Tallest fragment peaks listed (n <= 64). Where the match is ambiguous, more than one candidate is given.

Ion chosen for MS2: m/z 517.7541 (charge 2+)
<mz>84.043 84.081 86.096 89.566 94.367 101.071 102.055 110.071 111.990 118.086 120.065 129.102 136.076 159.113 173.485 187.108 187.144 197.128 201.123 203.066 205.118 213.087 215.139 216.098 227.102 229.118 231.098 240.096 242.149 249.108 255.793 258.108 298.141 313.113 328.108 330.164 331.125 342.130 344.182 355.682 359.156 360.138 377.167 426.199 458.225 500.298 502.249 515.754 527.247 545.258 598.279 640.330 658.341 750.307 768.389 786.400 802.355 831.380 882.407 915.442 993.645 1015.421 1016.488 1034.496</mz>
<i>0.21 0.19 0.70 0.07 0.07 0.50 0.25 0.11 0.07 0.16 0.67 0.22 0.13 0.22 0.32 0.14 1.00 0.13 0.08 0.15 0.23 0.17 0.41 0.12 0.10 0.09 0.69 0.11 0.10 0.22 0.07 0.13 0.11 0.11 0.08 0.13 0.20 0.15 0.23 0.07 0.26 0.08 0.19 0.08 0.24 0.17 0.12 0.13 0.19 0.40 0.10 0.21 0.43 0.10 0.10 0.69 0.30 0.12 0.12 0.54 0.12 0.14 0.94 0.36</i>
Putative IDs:
  TLDSQIQET (confidence 99%)
PTMs: none; Molecular formula: C42H71N11O19; Calculated mass: 1033.4928 Da; Mass error: +0.8 ppm; From protein: Microtubule-associated protein 4 (MAP4, P27816); Position in protein: 1142-1150; Species: Homo sapiens
Ions assigned: 86.096 = immonium L/I, 101.071 = immonium Q, 102.055 = y1-H2O+, 120.065 = y1+, 187.144 = a2+, 197.128 = b2-H2O+, 201.123 = int. LD-CO, 203.066 = int. DS, 215.139 = b2+, 216.098 = int. SQ, 229.118 = int. LD, 231.098 = y2-H2O+, 240.096 = int. QE-H2O, 242.149 = int. QI, 249.108 = y2+, 258.108 = int. QE, 313.113 = int. DSQ-H2O, 330.164 = b3+, 331.125 = int. DSQ, 359.156 = y3-H2O+, 360.138 = y3-NH3+, 377.167 = y3+, 527.247 = b5-H2O+, 545.258 = b5+, 640.330 = b6-H2O+, 658.341 = b6+, 768.389 = b7-H2O+, 786.400 = b7+, 802.355 = y7-H2O+, 915.442 = b8+, 1034.496 = prec+

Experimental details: Sample: Homo sapiens. The analysis was done without digesting the sample with a protease. Acquired on Orbitrap Fusion.